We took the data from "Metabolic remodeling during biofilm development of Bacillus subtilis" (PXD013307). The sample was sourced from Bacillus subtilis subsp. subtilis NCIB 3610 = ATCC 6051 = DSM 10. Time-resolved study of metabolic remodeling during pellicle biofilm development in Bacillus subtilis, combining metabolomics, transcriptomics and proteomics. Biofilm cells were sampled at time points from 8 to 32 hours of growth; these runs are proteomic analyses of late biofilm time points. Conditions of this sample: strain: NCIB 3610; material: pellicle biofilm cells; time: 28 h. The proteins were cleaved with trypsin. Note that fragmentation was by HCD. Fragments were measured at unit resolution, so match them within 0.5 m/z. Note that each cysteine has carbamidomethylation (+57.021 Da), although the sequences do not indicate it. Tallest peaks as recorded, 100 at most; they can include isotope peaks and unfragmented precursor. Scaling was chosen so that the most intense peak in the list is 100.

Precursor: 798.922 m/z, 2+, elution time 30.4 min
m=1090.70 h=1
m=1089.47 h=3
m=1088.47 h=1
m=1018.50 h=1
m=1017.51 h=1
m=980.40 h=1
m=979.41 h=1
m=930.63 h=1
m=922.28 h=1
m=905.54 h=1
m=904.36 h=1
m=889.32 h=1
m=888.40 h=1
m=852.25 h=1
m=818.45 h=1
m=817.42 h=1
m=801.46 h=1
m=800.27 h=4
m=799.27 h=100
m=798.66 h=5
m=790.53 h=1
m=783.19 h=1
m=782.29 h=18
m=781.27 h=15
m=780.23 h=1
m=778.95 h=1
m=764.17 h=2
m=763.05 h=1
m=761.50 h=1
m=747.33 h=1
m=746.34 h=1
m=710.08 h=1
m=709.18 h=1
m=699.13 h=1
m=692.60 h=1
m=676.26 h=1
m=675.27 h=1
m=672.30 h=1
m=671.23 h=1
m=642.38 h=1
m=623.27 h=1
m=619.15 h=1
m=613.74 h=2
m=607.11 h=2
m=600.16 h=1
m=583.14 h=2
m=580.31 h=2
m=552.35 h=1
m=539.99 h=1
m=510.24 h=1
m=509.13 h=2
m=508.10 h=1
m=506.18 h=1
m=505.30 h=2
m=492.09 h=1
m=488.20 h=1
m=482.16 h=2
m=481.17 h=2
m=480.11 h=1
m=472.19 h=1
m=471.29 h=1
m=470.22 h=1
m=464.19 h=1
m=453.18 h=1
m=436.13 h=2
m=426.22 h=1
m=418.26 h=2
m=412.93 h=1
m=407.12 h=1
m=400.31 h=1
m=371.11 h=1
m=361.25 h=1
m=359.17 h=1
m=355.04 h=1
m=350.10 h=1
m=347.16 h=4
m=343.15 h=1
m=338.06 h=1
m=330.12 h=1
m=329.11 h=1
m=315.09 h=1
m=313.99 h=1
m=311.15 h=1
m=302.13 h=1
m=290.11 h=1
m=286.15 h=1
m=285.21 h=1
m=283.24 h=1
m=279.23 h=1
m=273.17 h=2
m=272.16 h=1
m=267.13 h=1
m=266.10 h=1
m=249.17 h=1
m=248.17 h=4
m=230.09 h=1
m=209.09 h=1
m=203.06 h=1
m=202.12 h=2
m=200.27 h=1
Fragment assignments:
ion	m/z
y2 +TK	248.17
y3 +L	361.25
y4 +G	418.26
y5 +S	505.30
y9	817.42
y11 +EA	1017.51
y13 2+ +HA	613.74
b2 +SN	202.12
b3 +I	315.09
b5 +GH	509.13
b6 +A	580.31
b11	979.41
a5	481.17
a6	552.35
Proposed peptides: {"SNIGHAEAAAGISGLTK": 0.99}
Modified residues: none
Molecular formula: C67H113N21O24
Theoretical neutral mass: 1595.8267 Da
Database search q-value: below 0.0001
Source protein: Polyketide synthase PksM (pksM, P40872)
Species: Bacillus subtilis